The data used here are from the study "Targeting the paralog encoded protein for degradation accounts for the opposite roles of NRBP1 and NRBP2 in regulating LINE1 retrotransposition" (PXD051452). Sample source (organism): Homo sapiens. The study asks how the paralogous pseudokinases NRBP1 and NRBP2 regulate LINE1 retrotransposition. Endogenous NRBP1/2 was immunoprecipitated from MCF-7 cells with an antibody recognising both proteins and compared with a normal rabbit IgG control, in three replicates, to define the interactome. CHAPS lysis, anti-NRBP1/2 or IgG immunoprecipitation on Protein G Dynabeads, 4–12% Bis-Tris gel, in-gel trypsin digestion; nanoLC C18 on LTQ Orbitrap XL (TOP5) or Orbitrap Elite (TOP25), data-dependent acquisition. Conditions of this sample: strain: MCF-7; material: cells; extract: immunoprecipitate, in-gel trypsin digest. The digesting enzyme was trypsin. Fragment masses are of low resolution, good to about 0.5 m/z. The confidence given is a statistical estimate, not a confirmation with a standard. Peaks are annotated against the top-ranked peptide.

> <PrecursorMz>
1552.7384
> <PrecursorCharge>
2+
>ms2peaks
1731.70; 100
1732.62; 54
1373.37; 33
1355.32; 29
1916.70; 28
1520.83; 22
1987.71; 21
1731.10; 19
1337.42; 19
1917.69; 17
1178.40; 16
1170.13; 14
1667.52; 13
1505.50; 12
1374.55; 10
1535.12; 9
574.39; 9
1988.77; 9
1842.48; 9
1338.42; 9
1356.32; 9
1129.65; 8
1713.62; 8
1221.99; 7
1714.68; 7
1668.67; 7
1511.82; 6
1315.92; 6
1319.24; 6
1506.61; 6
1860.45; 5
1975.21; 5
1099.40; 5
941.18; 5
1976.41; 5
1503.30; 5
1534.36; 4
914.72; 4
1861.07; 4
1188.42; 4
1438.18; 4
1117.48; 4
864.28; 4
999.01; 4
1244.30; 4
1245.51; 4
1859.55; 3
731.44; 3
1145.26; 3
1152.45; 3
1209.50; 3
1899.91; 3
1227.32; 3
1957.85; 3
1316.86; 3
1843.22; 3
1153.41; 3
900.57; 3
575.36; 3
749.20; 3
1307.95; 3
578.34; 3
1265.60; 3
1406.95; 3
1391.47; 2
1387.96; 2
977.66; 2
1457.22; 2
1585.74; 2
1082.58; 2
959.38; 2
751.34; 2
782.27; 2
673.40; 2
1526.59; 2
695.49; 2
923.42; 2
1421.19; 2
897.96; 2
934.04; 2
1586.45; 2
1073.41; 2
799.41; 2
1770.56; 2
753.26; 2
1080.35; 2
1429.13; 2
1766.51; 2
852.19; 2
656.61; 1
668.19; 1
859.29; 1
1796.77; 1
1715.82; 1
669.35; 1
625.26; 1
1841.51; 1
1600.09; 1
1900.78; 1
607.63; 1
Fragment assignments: [(574.39, "y5"), (575.36, "y5 M+1"), (673.40, "y6"), (749.20, "b7"), (941.18, "b9-H2O"), (959.38, "b9"), (1099.40, "b11-H2O"), (1117.48, "b11"), (1129.65, "y10"), (1178.40, "y22^2"), (1188.42, "b12"), (1221.99, "y23^2"), (1227.32, "b13-H2O"), (1265.60, "y24^2"), (1355.32, "b14-H2O"), (1356.32, "b14-H2O M+1"), (1373.37, "b14"), (1391.47, "y12"), (1438.18, "y27^2"), (1505.50, "y13"), (1506.61, "y13 M+1"), (1731.70, "y15"), (1732.62, "y15 M+1"), (1842.48, "b18-H2O"), (1860.45, "b18"), (1916.70, "y17"), (1917.69, "y17 M+1"), (1987.71, "y18"), (1988.77, "y18 M+1")]
Matches:
#1 TQEDTSSPLSAAGQPENM[Oxidation]DSQQLVSLVQK (near certain, 99%)
Modifications: oxidation on M18; Calculated mass: 3103.4616 Da; Mass error: +0.2 ppm; Intensity explained: 58%; Cleavages seen: 14 of 28; Protein: Transformation/transcription domain-associated protein (TRRAP, Q9Y4A5); Protein's organism: Homo sapiens; Observed mass: 3103.462 Da